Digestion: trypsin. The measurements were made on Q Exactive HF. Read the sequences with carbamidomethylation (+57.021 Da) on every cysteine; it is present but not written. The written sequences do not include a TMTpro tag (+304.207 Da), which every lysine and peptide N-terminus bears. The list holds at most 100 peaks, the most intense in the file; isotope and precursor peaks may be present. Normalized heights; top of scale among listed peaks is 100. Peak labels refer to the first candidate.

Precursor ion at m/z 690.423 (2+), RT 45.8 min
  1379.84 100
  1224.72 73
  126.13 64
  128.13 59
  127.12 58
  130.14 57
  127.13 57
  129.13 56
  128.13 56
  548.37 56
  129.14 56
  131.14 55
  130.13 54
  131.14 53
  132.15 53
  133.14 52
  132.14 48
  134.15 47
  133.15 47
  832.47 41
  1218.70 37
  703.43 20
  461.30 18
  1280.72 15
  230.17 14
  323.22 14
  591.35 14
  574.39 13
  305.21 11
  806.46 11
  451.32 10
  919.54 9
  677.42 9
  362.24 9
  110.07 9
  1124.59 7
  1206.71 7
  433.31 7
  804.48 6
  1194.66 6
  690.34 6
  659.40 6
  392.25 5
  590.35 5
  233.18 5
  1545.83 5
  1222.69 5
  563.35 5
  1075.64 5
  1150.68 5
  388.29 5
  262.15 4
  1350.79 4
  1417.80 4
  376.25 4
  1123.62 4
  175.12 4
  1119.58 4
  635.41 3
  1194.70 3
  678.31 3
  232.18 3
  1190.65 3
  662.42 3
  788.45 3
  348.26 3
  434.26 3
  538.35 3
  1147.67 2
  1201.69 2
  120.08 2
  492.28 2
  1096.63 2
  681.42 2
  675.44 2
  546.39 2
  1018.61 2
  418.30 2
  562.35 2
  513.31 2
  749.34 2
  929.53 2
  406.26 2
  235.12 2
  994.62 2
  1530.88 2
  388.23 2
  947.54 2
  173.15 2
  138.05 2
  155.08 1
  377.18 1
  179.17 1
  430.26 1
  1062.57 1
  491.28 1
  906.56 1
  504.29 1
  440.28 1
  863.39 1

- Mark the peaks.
  y1+ (451.32), y2+ (548.37), y3+ (677.42), y4+ (806.46), y5+ (919.54), y6+ (1018.61), b1+ (362.24), b2+ (461.30), b3+ (574.39), b4+ (703.43), b5+ (832.47), b6+ (929.53), y3-H2O+ (659.40), y4-H2O+ (788.45), a2+ (433.31), a3+ (546.39), a4+ (675.44), a5+ (804.48), precursor-H2O++ (681.42), precursor+ (1379.84), intact tag (305.21), reporter ion (126.13), reporter ion (127.12), reporter ion (127.13), reporter ion (128.13), reporter ion (128.13), reporter ion (129.13), reporter ion (129.14), reporter ion (130.13), reporter ion (130.14), reporter ion (131.14), reporter ion (131.14), reporter ion (132.14), reporter ion (132.15), reporter ion (133.14), reporter ion (133.15), reporter ion (134.15)

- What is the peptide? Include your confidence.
  GVIEEPK [99%]